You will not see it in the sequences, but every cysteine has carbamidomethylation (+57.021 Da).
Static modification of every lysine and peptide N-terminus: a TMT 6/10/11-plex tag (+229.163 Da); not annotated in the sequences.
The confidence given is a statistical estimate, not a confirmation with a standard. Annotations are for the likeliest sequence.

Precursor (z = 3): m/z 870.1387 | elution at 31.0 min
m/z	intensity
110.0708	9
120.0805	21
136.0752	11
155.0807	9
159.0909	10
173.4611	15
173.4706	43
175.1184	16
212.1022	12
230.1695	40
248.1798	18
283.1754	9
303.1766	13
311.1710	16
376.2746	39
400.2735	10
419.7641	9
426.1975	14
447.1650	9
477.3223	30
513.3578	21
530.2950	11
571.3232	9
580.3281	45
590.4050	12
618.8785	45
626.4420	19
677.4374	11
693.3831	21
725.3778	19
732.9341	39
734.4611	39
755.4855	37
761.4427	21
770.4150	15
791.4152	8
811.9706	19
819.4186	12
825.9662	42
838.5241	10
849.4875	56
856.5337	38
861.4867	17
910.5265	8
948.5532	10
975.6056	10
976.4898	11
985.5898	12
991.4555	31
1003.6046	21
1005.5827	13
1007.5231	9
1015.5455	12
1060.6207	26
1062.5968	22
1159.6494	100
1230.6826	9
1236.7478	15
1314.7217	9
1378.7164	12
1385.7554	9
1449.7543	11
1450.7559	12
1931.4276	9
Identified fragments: 376.2746 [y(1) +K]; 477.3223 [y(2) +T]; 590.4050 [y(3) +L]; 677.4374 [y(4) +S]; 734.4611 [y(5) +G]; 849.4875 [y(6) +D]; 948.5532 [y(7) +V]; 1005.5827 [y(8) +G]; 1062.5968 [y(9) +G]; 1159.6494 [y(10) +P]; 580.3281 [y(10)++]; 1230.6826 [y(11) +A]; 400.2735 [b(2) +GL]; 513.3578 [b(3) +I]; 626.4420 [b(4) +L]; 755.4855 [b(5) +E]; 856.5337 [b(6) +T]; 1003.6046 [b(7) +F]; 1060.6207 [b(8) +G]; 1378.7164 [b(11) +M(+15.99)GN]; 1449.7543 [b(12) +A]; 571.3232 [y(10)-H2O++]; 838.5241 [b(6)-H2O]; 985.5898 [b(7)-H2O]; 1314.7217 [b(11)-CH4SO]; 1385.7554 [b(12)-CH4SO]; 975.6056 [a(7)]; 155.0807 [int. PG]; 212.1022 [int. PGG]; 311.1710 [int. PGGV]; 426.1975 [int. PGGVD]; 120.0805 [immonium F]; 230.1695 [cleaved tag]; 1450.7559 [b(12) isotope]
Leading candidate: GLILETFGM(+15.99)GNAPGGVDGSLTK (confidence 0.99)
PTMs: oxidation on M9; Monoisotopic mass: 2607.3984 Da; Matched intensity: 59%; Protein: asparaginase (CTHT_0061320, G0SFA1); Protein's organism: Chaetomium thermophilum; Residues whose order the peaks leave open: G1-L2, M9-N11

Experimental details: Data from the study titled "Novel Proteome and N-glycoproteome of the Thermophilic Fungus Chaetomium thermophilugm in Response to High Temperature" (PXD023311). The sample was sourced from Thermochaetoides thermophila. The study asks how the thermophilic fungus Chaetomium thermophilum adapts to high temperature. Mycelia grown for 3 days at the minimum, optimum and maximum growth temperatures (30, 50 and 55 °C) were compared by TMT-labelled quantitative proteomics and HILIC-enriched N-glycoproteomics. Peptides were produced with trypsin as the protease. MS2 spectra: HCD, acquired on Q Exactive Plus.